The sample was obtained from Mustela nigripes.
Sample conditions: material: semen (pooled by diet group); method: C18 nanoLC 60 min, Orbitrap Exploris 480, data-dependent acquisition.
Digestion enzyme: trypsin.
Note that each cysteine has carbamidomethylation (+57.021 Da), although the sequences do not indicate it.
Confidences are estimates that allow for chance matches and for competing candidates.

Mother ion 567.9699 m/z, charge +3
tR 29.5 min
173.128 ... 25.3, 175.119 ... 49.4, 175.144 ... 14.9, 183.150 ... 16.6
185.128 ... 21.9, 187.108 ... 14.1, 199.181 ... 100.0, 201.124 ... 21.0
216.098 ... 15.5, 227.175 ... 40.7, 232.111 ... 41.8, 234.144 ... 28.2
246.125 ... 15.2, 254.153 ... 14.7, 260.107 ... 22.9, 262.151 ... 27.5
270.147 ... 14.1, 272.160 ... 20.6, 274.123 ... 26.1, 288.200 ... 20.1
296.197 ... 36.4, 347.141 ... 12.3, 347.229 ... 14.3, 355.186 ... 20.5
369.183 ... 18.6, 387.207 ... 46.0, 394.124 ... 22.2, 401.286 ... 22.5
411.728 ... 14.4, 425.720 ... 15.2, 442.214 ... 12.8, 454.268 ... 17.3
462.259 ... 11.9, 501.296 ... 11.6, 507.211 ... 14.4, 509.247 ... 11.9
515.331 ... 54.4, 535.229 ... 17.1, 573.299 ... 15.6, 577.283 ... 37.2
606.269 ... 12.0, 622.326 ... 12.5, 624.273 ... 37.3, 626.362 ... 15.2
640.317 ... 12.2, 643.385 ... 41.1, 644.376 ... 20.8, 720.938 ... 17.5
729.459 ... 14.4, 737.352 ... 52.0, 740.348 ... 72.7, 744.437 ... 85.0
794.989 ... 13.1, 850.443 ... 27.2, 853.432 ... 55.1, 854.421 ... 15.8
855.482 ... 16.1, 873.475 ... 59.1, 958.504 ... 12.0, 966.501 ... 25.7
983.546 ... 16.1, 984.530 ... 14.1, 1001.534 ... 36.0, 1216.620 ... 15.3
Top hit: ILCVSQQETQNLIR
Confidence: secure, 99%
Close rivals: none found
Molecular formula: C71H124N22O24S | Calculated mass: 1700.8880 Da | Precursor mass error: -0.0 ppm | Matched intensity: 39% | Bonds covered: 12 of 13 | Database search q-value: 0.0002 | From protein: Sperm equatorial segment protein 1 (SPESP1, M3XMB1) | Order taken from the database: none
Explained peaks: 199.181 [a2]; 744.437 [y6]; 873.475 [y7]; 515.331 [y4]; 175.119 [y1]; 387.207 [b3]; 643.385 [y5]; 227.175 [b2]; 1001.534 [y8]; 401.286 [y3]; 288.200 [y2]; 855.482 [y7-H2O]; 983.546 [y8-H2O]; 573.299 [b5]; 1216.620 [y10]; 626.362 [y5-NH3]; 984.530 [y8-NH3]